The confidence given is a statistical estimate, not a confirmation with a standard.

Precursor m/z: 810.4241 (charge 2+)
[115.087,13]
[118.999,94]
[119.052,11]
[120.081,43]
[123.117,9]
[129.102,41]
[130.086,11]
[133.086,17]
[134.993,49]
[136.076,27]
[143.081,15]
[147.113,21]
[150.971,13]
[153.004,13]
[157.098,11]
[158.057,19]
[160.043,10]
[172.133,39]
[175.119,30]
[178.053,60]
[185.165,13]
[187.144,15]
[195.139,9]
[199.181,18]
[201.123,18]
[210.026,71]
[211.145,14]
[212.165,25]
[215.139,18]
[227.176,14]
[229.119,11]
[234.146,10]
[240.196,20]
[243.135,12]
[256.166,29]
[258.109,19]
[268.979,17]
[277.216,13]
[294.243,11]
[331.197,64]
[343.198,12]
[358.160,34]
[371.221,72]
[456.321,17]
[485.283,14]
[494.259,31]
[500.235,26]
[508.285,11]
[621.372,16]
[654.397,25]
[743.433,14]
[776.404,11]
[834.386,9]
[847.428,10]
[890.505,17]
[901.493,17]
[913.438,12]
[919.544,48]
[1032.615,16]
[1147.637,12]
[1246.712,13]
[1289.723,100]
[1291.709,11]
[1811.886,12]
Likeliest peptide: [Carbamyl]-VLEDMVFPTEIVGK [tentative, 40%]
Matched peaks: 147.113 -> y1, 743.433 -> y7, 890.505 -> y8, 143.081 -> b1, 256.166 -> b2, 500.235 -> b4, 129.102 -> y1-H2O, 130.086 -> y1-NH3, 115.087 -> a1, 120.081 -> imm F

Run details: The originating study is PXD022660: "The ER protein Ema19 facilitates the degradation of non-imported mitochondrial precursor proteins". The study covers Chlamydomonas reinhardtii and Saccharomyces cerevisiae. Yeast grown in full glucose medium, glass-bead lysis, GFP-Trap pull-down, on-bead trypsin digest, C18 stage tips; 30 cm C18 column, 90 min gradient, Q Exactive HF, data-dependent top15 HCD. The proteins had been digested by trypsin. Mass spectrometer used: Q Exactive HF. Fragments with a clear isotope pattern were recalculated as singly charged ions.